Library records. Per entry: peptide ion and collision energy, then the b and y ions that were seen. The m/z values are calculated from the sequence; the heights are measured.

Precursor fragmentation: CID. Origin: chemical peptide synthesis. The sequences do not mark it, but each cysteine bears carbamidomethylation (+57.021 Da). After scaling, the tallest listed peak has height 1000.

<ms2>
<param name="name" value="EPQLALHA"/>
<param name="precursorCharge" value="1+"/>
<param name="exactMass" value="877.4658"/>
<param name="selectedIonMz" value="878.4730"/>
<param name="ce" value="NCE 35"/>
<mz>340.198 355.161 411.235 524.319 539.282 652.366 749.430 789.425</mz>
<y>80 30 90 90 240 860 580 1000</y>
<ann>"y_3" "b_3" "y_4" "y_5" "b_5" "b_6" "y_7" "b_7"</ann>
</ms2>

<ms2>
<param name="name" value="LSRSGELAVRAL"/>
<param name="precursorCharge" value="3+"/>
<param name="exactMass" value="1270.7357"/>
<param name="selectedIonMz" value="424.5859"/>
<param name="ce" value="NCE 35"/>
<mz>132.102 201.123 203.139 229.658 265.176 315.664 321.719 357.224 359.240 372.206 386.240 407.725 414.751 457.259 458.309 501.278 529.346 535.309 536.317 570.828 579.833 630.321 642.430 743.405 814.442</mz>
<y>10 10 20 40 180 90 280 40 230 340 20 350 20 40 1000 30 850 90 60 150 260 490 80 160 40</y>
<ann>"y_1" "b_2" "y_2" "y_4^2" "y_5^2" "b_6^2" "y_6^2" "b_3" "y_3" "b_7^2" "y_7^2" "b_8^2" "y_8^2" "b_9^2" "y_4" "b_5" "y_5" "b_10^2" "y_10^2" "b_11^2" "y_11^2" "b_6" "y_6" "b_7" "b_8"</ann>
</ms2>

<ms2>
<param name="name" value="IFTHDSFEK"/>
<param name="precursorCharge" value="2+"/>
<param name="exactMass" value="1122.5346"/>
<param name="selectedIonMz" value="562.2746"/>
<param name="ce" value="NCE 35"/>
<mz>261.160 276.155 362.207 381.674 423.224 432.198 499.266 505.733 510.256 614.293 625.283 701.325 762.342 848.394 863.389 977.436 1010.458</mz>
<y>180 20 70 110 240 810 40 520 190 140 220 20 320 40 1000 160 80</y>
<ann>"b_2" "y_2" "b_3" "y_6^2" "y_3" "y_7^2" "b_4" "y_8^2" "y_4" "b_5" "y_5" "b_6" "y_6" "b_7" "y_7" "b_8" "y_8"</ann>
</ms2>

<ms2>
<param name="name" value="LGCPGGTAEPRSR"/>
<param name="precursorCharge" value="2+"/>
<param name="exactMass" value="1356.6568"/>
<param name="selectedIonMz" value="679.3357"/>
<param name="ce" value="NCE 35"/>
<mz>262.151 331.143 358.196 408.720 418.252 428.196 437.230 465.741 485.218 514.268 515.305 542.239 592.280 594.283 622.794 643.287 644.347 714.324 715.385 816.432 843.367 873.454 930.475 1027.528 1096.520 1183.552</mz>
<y>50 120 10 10 20 10 30 10 40 440 1000 20 10 150 110 30 60 20 50 30 150 30 20 110 60 50</y>
<ann>"y_2" "b_3" "y_6^2" "y_7^2" "y_3" "b_4" "y_8^2" "y_9^2" "b_5" "y_10^2" "y_4" "b_6" "b_12^2" "y_11^2" "y_12^2" "b_7" "y_5" "b_8" "y_6" "y_7" "b_9" "y_8" "y_9" "y_10" "b_11" "b_12"</ann>
</ms2>

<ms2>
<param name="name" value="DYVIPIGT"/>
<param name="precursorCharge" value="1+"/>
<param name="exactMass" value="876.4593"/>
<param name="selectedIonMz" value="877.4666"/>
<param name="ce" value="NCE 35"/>
<mz>279.098 378.166 387.224 491.250 500.308 588.303 599.376 701.387 758.408 762.440</mz>
<y>20 60 1000 120 110 50 40 170 410 30</y>
<ann>"b_2" "b_3" "y_4" "b_4" "y_5" "b_5" "y_6" "b_6" "b_7" "y_7"</ann>
</ms2>

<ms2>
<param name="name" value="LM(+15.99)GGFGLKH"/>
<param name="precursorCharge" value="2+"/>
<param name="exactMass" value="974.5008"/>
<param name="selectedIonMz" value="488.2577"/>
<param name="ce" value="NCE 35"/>
<mz>156.077 261.127 284.172 318.148 358.198 375.170 431.716 454.277 522.238 579.260 601.346 658.367 692.344 715.389 820.439 862.424</mz>
<y>400 140 50 30 90 30 550 110 40 40 60 50 180 1000 360 20</y>
<ann>"y_1" "b_2" "y_2" "b_3" "y_7^2" "b_4" "y_8^2" "y_4" "b_5" "b_6" "y_5" "y_6" "b_7" "y_7" "b_8" "y_8"</ann>
</ms2>

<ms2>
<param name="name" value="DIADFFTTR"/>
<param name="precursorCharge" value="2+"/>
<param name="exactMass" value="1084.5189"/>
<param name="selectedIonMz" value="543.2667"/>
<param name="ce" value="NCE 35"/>
<mz>229.118 276.167 300.155 377.214 415.182 429.211 485.753 524.283 562.251 671.351 709.319 786.378 810.367 857.415</mz>
<y>320 60 100 170 120 40 20 280 150 220 100 290 40 1000</y>
<ann>"b_2" "y_2" "b_3" "y_3" "b_4" "y_7^2" "y_8^2" "y_4" "b_5" "y_5" "b_6" "y_6" "b_7" "y_7"</ann>
</ms2>

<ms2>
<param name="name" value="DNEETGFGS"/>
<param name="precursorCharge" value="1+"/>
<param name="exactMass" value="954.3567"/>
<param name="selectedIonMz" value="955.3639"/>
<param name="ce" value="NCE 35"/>
<mz>468.209 488.162 589.210 597.251 646.231 726.294 793.300 840.337 850.321</mz>
<y>190 10 140 90 130 50 1000 20 380</y>
<ann>"y_5" "b_4" "b_5" "y_6" "b_6" "y_7" "b_7" "y_8" "b_8"</ann>
</ms2>

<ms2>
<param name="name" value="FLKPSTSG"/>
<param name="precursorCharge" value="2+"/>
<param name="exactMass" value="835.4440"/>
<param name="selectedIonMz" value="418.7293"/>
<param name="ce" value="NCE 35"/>
<mz>163.071 261.160 264.119 381.213 389.255 448.204 573.340 576.299 674.387 689.383 761.419</mz>
<y>70 390 10 230 60 180 10 1000 140 60 20</y>
<ann>"y_2" "b_2" "y_3" "b_7^2" "b_3" "y_5" "b_5" "y_6" "b_6" "y_7" "b_7"</ann>
</ms2>

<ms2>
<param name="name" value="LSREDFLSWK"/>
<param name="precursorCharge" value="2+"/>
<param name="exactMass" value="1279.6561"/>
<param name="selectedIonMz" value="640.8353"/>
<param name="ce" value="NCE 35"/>
<mz>333.192 357.224 420.224 474.743 486.267 533.308 540.777 567.783 584.293 601.294 680.377 748.362 795.404 861.446 924.446 948.479 1134.558</mz>
<y>348 56 393 11 56 169 22 22 90 1000 697 169 79 820 112 843 652</y>
<ann>"y_2" "b_3" "y_3" "b_8^2" "b_4" "y_4" "y_8^2" "b_9^2" "y_9^2" "b_5" "y_5" "b_6" "y_6" "b_7" "y_7" "b_8" "b_9"</ann>
</ms2>